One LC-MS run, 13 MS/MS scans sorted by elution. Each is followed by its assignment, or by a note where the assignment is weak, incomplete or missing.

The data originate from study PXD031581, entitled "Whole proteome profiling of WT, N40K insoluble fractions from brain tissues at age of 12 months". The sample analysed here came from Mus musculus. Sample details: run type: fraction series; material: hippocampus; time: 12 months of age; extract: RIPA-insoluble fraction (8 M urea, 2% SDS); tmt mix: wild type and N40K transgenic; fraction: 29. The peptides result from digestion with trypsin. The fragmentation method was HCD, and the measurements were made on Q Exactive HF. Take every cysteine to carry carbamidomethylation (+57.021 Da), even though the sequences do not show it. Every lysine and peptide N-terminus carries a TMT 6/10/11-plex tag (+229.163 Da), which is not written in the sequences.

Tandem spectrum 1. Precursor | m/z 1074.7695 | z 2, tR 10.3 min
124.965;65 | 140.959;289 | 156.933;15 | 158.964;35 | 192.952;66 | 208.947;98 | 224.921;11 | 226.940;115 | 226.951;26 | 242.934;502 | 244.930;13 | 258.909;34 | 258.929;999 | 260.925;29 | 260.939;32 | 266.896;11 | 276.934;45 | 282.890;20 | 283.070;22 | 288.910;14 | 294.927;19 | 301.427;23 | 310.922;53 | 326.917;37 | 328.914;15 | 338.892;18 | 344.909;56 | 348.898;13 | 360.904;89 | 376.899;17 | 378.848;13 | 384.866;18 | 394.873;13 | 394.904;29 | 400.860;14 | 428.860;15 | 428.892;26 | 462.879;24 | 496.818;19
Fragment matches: -
Rank 1: unidentified

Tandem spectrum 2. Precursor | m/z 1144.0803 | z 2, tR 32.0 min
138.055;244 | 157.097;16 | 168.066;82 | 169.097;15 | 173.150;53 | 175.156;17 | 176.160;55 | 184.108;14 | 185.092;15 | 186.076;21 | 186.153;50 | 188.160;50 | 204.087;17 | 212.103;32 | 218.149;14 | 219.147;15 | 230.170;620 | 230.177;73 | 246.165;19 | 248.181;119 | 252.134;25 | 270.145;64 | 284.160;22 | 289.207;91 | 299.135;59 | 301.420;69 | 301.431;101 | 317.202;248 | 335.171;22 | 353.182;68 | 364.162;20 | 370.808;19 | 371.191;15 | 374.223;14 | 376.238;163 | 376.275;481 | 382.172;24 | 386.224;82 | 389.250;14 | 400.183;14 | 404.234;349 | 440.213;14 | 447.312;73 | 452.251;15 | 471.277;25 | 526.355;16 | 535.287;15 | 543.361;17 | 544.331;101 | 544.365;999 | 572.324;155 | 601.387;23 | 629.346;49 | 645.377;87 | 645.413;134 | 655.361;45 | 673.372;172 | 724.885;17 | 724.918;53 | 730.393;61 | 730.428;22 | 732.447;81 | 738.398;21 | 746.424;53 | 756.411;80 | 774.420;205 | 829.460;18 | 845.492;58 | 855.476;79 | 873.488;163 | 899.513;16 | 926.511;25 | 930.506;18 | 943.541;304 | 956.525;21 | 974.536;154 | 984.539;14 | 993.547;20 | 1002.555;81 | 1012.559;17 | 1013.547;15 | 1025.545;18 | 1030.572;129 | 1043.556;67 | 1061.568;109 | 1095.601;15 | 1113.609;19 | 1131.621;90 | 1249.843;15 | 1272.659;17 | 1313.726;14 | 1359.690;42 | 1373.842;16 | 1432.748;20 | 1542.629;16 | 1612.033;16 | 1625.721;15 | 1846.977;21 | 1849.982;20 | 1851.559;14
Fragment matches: -
Rank 1: none found

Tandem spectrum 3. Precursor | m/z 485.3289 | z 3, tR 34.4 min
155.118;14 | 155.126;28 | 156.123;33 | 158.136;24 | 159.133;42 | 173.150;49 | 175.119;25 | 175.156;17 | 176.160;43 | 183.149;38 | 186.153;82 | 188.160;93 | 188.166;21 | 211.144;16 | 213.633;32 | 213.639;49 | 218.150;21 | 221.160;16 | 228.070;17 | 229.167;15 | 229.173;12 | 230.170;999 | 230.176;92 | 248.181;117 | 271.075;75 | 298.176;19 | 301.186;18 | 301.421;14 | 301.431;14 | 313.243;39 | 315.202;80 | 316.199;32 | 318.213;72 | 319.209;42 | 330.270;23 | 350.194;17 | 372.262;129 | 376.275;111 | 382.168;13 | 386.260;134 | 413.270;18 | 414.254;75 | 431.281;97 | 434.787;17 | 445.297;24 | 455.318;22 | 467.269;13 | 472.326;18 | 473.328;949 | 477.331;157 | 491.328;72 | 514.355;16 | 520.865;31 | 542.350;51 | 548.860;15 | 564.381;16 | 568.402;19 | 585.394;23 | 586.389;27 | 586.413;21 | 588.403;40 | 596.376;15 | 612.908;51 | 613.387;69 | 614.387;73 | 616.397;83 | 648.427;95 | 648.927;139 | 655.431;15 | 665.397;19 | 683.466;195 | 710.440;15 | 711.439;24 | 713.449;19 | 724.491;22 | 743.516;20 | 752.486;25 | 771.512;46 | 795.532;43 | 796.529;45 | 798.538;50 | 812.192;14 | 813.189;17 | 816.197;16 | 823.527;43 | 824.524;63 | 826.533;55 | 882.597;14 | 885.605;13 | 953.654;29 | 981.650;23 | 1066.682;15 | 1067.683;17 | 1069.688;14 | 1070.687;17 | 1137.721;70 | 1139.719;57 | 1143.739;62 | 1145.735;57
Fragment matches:
376.275: y1 +K
473.328: y2 +P
586.413: y3 +I
683.466: y4 +P
520.865: y5++ +K
564.381: y6++ +S
414.254: b2 +PS
771.512: b3 +K
386.260: b3++
434.787: b4++ +P
981.650: b5 +I
491.328: b5++
455.318: y2-H2O
568.402: y3-H2O
743.516: a3
953.654: a5
542.350: internal SKP
655.431: internal SKPI
230.170: tag ion
Rank 1: PSKPIPK 90%

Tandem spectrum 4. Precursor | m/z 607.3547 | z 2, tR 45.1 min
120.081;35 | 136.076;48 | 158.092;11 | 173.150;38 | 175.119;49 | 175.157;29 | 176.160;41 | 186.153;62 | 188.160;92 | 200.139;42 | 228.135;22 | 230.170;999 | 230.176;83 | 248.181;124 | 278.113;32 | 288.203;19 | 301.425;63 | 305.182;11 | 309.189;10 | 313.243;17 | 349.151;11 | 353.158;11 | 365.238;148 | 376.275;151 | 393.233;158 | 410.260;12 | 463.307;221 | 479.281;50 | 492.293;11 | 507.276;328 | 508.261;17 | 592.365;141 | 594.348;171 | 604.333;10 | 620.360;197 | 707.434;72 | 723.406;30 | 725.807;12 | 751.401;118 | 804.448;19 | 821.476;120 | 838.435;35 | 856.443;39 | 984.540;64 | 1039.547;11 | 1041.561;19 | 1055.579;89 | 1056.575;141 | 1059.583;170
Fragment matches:
376.275: y1 +K
463.307: y2 +S
604.333: b4
751.401: b5 +F
838.435: b6 +S
592.365: y3-H2O
723.406: a5
120.081: immonium F
230.170: tag ion
Rank 1: AVGM[+15.9949]FSK 30%; AGM[+15.9949]FVSK 5%; none of these 65%

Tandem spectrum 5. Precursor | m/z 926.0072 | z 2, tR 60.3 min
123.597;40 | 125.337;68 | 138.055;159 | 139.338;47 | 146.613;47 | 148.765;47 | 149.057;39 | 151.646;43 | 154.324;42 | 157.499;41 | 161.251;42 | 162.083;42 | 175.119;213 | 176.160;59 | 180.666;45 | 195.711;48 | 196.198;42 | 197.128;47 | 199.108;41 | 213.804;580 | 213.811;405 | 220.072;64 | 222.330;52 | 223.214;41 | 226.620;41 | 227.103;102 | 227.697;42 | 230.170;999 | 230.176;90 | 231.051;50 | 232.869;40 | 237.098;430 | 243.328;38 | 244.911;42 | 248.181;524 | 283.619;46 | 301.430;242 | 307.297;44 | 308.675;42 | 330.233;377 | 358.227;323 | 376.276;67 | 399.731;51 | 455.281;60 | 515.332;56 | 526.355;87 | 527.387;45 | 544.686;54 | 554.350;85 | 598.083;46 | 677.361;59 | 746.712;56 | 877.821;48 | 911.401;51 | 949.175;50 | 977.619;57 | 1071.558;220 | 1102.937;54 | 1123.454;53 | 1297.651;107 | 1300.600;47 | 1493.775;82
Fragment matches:
175.119: y1 +R
515.332: y4 +IQV
1071.558: y9
1297.651: y11 +PE
1493.775: y13 +PV
358.227: b1 +Q
455.281: b2 +P
554.350: b3 +V
330.233: a1
526.355: a3
230.170: tag ion
Rank 1: QPVPEPAVCEIQVR 65%; none of these 35%

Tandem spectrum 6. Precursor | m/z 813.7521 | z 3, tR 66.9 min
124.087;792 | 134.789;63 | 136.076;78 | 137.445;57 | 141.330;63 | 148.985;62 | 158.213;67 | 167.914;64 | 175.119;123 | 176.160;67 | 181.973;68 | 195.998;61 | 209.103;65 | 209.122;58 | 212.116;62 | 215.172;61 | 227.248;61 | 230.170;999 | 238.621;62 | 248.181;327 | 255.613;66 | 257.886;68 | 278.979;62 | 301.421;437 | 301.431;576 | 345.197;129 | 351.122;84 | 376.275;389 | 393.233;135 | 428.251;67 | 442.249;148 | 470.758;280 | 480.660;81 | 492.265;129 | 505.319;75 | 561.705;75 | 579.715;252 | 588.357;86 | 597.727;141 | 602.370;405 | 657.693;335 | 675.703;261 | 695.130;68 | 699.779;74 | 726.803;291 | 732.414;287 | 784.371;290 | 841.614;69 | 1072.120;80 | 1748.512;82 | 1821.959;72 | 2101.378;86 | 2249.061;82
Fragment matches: -
Rank 1: no confident match

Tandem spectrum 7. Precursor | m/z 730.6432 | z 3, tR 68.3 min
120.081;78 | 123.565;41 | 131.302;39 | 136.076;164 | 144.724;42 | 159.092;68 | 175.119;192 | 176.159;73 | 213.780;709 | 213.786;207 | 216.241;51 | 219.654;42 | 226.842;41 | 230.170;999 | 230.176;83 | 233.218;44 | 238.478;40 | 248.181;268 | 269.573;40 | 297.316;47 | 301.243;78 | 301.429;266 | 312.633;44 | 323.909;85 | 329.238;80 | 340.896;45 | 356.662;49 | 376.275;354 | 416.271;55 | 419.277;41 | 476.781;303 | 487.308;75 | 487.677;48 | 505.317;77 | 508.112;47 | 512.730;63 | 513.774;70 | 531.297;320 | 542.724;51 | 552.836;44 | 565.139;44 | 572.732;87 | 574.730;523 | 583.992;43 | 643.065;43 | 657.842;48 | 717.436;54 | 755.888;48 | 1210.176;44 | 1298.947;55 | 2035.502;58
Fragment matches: -
Rank 1: no reliable match

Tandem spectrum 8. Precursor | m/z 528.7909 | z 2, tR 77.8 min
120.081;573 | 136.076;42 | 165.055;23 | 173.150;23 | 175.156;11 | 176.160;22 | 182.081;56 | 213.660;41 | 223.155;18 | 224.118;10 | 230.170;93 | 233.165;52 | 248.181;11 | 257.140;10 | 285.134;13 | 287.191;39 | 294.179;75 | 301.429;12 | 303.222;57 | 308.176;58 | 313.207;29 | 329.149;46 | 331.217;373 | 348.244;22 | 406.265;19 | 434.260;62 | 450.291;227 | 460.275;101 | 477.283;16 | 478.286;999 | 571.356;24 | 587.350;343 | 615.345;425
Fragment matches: -
Rank 1: no confident match

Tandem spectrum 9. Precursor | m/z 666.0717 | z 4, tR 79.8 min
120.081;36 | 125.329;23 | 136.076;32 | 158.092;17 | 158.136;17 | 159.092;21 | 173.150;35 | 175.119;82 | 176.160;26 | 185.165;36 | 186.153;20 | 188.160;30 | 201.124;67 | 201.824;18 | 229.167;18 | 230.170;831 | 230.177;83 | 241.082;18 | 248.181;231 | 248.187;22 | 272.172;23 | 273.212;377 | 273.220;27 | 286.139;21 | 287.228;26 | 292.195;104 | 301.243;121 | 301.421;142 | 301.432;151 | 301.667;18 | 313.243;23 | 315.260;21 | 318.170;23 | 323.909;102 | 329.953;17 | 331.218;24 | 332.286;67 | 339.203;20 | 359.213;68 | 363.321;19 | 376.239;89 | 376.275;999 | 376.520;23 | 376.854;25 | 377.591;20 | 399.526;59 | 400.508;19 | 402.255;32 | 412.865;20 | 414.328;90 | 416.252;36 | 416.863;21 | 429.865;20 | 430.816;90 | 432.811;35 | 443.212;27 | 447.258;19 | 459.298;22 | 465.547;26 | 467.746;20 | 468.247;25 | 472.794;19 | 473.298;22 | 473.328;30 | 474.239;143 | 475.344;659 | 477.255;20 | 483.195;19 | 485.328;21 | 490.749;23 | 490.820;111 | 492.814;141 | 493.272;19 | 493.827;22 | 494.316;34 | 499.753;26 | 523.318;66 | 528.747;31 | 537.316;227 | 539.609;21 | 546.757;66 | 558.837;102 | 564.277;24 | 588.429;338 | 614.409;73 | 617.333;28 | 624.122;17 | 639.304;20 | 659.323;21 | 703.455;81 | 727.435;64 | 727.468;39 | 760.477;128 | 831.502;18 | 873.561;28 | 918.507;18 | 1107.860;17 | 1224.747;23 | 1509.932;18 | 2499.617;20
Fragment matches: -
Rank 1: unknown

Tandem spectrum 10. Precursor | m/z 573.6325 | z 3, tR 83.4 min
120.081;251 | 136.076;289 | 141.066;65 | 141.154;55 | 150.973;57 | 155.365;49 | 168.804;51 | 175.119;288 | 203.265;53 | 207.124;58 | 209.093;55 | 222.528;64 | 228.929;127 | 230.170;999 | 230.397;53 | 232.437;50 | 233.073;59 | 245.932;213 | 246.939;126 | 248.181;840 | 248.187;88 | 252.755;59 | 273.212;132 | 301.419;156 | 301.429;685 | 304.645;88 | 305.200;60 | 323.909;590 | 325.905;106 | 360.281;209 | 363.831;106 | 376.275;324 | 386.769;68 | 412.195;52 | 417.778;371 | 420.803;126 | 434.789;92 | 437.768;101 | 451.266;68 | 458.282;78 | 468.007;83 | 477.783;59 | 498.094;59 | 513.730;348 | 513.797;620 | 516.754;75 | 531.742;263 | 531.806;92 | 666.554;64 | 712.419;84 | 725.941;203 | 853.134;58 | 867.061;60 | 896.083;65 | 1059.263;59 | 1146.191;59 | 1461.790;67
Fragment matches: -
Rank 1: not identified

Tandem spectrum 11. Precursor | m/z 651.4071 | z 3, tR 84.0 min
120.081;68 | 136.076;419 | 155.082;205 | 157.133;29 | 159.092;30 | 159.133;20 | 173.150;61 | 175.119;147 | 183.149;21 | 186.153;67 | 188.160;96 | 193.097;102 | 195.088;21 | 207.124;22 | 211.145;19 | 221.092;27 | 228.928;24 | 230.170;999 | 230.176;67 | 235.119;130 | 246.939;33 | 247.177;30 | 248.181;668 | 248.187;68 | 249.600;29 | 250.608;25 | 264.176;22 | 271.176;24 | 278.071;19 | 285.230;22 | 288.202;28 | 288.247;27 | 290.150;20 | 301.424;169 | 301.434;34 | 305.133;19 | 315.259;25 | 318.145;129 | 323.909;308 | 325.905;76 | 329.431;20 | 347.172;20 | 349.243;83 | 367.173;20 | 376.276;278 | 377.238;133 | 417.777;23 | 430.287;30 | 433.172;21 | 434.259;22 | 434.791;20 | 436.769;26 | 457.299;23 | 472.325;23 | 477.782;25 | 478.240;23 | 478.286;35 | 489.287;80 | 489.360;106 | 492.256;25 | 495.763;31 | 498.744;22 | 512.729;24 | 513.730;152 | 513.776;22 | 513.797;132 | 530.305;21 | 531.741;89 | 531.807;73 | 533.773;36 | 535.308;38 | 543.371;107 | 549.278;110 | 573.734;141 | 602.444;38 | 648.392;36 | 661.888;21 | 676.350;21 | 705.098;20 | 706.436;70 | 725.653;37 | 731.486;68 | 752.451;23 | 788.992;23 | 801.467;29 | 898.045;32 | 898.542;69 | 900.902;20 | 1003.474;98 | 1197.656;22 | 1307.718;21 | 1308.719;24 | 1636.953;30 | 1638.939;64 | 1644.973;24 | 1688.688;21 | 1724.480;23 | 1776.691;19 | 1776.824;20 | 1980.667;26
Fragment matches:
376.276: y1 +K
489.360: y2 +L
602.444: y3 +L
731.486: y4 +E
377.238: b1 +F
478.286: b2 +T
535.308: b3 +G
648.392: b4 +L
349.243: a1
120.081: immonium F
230.170: tag ion
Rank 1: FTGLSKEELLK 90%

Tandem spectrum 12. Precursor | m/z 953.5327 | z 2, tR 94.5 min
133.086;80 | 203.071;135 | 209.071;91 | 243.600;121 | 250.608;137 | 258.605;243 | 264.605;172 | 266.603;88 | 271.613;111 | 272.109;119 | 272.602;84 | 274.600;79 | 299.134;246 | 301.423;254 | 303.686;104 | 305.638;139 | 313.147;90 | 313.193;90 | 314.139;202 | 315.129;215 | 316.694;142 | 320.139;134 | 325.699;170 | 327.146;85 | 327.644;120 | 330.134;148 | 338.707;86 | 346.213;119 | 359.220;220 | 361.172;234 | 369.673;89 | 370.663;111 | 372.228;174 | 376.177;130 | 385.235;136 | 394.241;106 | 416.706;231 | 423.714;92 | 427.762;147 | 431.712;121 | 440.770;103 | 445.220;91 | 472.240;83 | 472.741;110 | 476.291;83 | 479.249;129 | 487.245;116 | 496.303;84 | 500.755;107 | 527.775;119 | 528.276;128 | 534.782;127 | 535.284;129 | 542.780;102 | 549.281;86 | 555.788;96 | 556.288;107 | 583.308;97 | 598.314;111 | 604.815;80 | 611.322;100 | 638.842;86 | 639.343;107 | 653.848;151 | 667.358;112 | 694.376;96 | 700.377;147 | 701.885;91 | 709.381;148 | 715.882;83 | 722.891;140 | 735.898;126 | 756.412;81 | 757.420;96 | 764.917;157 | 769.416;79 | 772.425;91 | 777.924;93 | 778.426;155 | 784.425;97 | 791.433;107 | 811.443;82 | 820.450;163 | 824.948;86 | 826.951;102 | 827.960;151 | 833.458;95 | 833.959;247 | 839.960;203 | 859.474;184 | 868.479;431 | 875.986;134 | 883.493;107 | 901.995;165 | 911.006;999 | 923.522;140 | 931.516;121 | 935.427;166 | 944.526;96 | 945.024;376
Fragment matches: -
Rank 1: not identified

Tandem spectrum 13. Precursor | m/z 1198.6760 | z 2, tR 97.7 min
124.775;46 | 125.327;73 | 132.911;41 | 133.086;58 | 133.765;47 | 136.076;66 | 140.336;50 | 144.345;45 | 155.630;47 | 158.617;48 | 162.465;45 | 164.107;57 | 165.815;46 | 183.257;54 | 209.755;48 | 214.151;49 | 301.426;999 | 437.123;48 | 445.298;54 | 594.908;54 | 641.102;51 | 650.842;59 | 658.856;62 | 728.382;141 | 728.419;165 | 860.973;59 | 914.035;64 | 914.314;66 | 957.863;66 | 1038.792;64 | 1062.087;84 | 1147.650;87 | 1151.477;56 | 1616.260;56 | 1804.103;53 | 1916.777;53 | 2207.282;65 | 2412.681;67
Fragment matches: -
Rank 1: unassigned